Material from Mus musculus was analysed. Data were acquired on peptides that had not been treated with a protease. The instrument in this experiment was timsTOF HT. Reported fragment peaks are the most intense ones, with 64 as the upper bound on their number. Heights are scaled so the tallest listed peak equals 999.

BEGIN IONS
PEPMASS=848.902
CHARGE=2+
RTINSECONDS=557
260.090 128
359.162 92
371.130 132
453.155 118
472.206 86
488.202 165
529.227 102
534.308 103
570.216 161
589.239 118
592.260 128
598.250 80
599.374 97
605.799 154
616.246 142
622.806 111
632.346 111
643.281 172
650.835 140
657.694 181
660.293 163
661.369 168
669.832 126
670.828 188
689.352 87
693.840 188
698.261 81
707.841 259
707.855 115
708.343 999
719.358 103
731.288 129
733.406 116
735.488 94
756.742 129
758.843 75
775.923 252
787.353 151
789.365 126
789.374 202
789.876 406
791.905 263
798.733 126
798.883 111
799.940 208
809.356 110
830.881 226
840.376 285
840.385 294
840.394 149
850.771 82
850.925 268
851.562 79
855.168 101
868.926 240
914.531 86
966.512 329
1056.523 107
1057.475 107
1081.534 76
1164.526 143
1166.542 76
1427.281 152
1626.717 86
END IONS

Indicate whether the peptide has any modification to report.
No, nothing to report.

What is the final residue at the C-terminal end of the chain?
Threonine, i.e. T.

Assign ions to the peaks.
m/z 260.090: b3
m/z 359.162: b4
m/z 472.206: internal VEQD
m/z 488.202: b5
m/z 598.250: b6-18
m/z 616.246: b6
m/z 661.369: y5
m/z 669.832: y11^2
m/z 707.841: b13^2
m/z 719.358: y12^2
m/z 731.288: b7
m/z 789.374: b14^2
m/z 840.385: parent-17^2
m/z 966.512: y8
m/z 1081.534: y9
m/z 1164.526: b11

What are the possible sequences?
DSGVEQDPHAKHLYT (confident, 99%)

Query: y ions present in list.
y5, y8, y9, y11 and y12.

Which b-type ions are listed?
b3, b4, b5, b6, b7, b11, b13 and b14.

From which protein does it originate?
Thioredoxin domain-containing protein 5 (Txndc5, Q91W90), residues 39 to 53.